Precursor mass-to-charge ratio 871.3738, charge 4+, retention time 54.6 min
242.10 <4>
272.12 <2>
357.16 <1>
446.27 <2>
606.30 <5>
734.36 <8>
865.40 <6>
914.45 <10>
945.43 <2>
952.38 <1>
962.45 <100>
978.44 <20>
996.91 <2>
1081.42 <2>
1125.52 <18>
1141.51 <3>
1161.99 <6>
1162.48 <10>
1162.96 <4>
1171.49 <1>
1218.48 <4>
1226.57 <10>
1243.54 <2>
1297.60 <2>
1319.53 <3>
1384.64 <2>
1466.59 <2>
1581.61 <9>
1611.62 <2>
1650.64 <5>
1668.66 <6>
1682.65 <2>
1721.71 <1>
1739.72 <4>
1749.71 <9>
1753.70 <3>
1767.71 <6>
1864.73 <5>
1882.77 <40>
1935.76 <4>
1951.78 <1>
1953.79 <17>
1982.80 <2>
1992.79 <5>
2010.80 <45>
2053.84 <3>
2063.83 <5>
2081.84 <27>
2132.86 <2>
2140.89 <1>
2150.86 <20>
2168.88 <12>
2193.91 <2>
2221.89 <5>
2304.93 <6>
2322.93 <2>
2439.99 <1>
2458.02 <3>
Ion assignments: y4 (446.27), y5 +C[Carbamidomethyl] (606.30), y6 +Q (734.36), y7 +M (865.40), y8 +P (962.45), y9 +Y (1125.52), y10 +T (1226.57), y11 +A (1297.60), y12 +S (1384.64), y8-NH3 (945.43), int PMQ (357.16)
Candidate: [Carbamyl]-SAANDDAQH[Oxidation]EHTFDSVDAGASATYPMQC[Carbamidomethyl]SALR (prob. 0.20); alternatively [Carbamyl]-SAANDDAQHEH[Oxidation]TFDSVDAGASATYPMQC[Carbamidomethyl]SALR (prob. 0.20)
Precursor neutral mass: 3481.466 Da

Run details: The analysed material came from Sordaria macrospora. The sample: strain: R19027 (wild type); genotype: wild type; genome: PRJNA391581; material: mycelium; time: 7 days; medium: BMM liquid medium; method: trypsin digestion, pH 8. Protease used: trypsin.